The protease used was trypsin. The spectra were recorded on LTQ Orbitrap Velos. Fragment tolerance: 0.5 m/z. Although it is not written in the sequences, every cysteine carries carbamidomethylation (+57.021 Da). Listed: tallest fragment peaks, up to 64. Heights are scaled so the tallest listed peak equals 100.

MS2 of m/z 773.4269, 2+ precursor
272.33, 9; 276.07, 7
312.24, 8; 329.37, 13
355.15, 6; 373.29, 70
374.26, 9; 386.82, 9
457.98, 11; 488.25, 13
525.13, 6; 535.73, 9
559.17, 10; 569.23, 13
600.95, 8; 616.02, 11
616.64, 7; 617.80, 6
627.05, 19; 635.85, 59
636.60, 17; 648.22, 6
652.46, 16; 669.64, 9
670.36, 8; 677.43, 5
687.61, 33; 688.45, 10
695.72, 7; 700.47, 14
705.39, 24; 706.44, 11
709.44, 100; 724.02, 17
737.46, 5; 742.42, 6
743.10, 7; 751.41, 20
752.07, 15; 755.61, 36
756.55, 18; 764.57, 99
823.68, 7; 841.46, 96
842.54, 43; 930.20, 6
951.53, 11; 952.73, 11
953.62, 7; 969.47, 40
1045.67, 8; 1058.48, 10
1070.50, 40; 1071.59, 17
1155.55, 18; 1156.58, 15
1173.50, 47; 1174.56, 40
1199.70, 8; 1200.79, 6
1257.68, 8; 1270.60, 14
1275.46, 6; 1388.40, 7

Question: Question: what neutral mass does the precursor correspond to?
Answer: 1544.839 Da. Working: subtract the proton mass 1.00728 from the m/z, then multiply by 2.

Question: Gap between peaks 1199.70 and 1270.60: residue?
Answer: Taking the difference yields 70.90, in agreement with alanine (A), residue mass 71.04.

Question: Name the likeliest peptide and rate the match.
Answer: KFAETQPKKDTPR
Estimated confidence: near certain

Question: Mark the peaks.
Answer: 276.07 -> b2; 355.15 -> y3-18; 373.29 -> y3; 374.26 -> y3 M+1; 488.25 -> y4; 535.73 -> y9^2+; 559.17 -> b5-18; 635.85 -> y11^2+; 700.47 -> y12-18^2+; 705.39 -> b6; 706.44 -> b6 M+1; 709.44 -> y12^2+; 764.57 -> prec-18^2+; 841.46 -> y7; 842.54 -> y7 M+1; 951.53 -> y8-18; 969.47 -> y8; 1058.48 -> b9; 1070.50 -> y9; 1071.59 -> y9 M+1; 1155.55 -> b10-18; 1173.50 -> b10; 1174.56 -> b10 M+1; 1199.70 -> y10; 1200.79 -> y10 M+1; 1257.68 -> b11-17; 1270.60 -> y11

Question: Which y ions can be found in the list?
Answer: y3, y4, y7, y8, y9, y10, y11 and y12.

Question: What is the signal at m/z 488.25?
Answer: The signal at m/z 488.25 corresponds to y4, namely the last 4 residues (DTPR), charge 1+.

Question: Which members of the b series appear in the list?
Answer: b2, b6, b9 and b10.

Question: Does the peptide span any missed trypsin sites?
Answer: 3, C-terminal to K1, K8 and K9.